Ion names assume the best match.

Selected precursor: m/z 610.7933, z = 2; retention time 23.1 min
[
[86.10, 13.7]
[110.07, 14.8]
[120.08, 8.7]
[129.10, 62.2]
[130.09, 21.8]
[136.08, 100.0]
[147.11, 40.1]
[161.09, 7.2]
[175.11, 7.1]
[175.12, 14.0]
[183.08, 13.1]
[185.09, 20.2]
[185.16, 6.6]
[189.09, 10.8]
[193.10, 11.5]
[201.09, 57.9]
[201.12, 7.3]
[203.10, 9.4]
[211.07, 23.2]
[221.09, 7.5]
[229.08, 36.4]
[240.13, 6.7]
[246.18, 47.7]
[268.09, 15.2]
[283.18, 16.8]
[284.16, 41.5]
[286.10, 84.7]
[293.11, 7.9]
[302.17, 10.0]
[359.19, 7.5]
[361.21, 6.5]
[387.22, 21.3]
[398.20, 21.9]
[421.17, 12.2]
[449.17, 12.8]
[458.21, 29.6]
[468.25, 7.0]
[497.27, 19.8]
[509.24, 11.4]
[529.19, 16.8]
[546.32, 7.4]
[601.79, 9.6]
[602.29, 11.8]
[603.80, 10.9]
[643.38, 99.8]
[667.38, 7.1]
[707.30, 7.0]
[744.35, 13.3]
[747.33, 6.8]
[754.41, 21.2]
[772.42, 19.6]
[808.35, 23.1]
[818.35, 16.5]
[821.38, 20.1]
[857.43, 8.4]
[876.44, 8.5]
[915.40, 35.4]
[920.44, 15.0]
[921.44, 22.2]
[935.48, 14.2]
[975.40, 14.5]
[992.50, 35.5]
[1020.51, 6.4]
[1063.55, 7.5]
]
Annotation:
129.10  y1-H2O
130.09  y1-NH3
136.08  immonium Y
147.11  y1
193.10  int. GY-CO
201.09  a2
211.07  b2-H2O
221.09  int. GY
229.08  b2
246.18  y2
268.09  b3-H2O
283.18  int. PGK
286.10  b3
293.11  int. YE
361.21  y3
398.20  int. PGKD
421.17  a4
449.17  b4
468.25  y8(2+)
497.27  int. PGKDV
546.32  y5
601.79  precursor-H2O(2+)
602.29  precursor-H2O(2+) iso1
643.38  y6
754.41  y7-H2O
772.42  y7
935.48  y8
975.40  b9
992.50  y9
Call: (+42.01)-DAGYEPGKDVK
Est. probability: 85%
Runners-up: -
Elemental formula: C53H81N13O20 | Monoisotopic mass: 1219.5721 Da | Precursor mass error: -0.0 ppm | Explained intensity: 64% | Cleavages seen: 8 of 10 | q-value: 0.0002 | Source protein: Enolase (eno, A0A2A6EF08) | Protein's organism: Prevotella intermedia | Precursor neutral mass: 1219.572 Da | Order not fixed by the main ion series: D1-A2, G7-K8

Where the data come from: The biological material was derived from Prevotella intermedia ATCC 25611 = DSM 20706. Anaerobic culture 24 h; membrane, vesicle and culture fluid fractions; partial TFMS deglycosylation; SDS-PAGE into 12 gel segments, in-gel trypsin digestion; nanoLC-MS/MS on Orbitrap Fusion Lumos with FAIMS (-25/-45 V), HCD and targeted CID. Recorded for this sample: strain: ATCC 25611; medium: brain-heart infusion and tryptic soy broth with hemin, vitamin K and cysteine; time: 24 h growth. The digest was prepared with trypsin. Spectra were acquired on Orbitrap Fusion Lumos.